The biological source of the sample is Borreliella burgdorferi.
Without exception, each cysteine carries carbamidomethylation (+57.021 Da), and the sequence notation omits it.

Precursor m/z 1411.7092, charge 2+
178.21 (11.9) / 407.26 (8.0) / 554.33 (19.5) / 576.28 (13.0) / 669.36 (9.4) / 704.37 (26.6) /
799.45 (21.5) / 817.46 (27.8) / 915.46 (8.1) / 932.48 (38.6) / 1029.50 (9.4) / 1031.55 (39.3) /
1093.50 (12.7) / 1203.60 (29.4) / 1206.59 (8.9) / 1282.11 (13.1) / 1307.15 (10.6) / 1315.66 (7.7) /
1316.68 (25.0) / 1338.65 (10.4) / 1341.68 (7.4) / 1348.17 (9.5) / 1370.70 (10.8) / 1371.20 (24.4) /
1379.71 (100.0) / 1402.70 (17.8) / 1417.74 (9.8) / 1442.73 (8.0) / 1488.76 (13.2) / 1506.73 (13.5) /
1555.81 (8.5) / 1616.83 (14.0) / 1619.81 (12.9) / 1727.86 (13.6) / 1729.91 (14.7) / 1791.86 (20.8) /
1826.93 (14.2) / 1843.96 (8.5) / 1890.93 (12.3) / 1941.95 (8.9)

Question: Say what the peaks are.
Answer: y3 +FIK = 407.26, y4 +F = 554.33, y5 +D = 669.36, y8 +NM[Oxidation]Y = 1093.50, y9 +I = 1206.59, y12 +TAQ = 1506.73, y13 +I = 1619.81, y15 +GD = 1791.86, y16 +V = 1890.93, b5 = 576.28, b6 +K = 704.37, b7 +I = 817.46, b8 +D = 932.48, b9 +V = 1031.55, b11 +GD = 1203.60, b12 +I = 1316.68, b13 +T = 1417.74, b14 +A = 1488.76, b15 +Q = 1616.83, b16 +I = 1729.91, b17 +N = 1843.96, b22++ = 1282.11, b23++ +I = 1338.65, y8-CH4SO = 1029.50, y11-CH4SO = 1341.68, y12-CH4SO = 1442.73, y13-CH4SO = 1555.81, y15-CH4SO = 1727.86, y17-CH4SO = 1941.95, b7-H2O = 799.45, b8-NH3 = 915.46, b17-NH3 = 1826.93, p-CH4SO++ = 1379.71, p-H2O++ = 1402.70

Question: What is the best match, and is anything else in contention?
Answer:
* KGDQFKIDVGDITAQINM[Oxidation]YDFFIK (prob. 99%)

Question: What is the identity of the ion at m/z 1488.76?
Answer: m/z 1488.76 corresponds to b14, i.e. the first 14 residues (KGDQFKIDVGDITA), charge 1+.

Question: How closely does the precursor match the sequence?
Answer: The calculated m/z comes out at 1411.7071, for an error of +1.5 ppm.

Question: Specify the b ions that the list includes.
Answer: b5, b6, b7, b8, b9, b11, b12, b13, b14, b15, b16, b17, b22 and b23.

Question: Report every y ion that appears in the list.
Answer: y3, y4, y5, y8, y9, y12, y13, y15 and y16.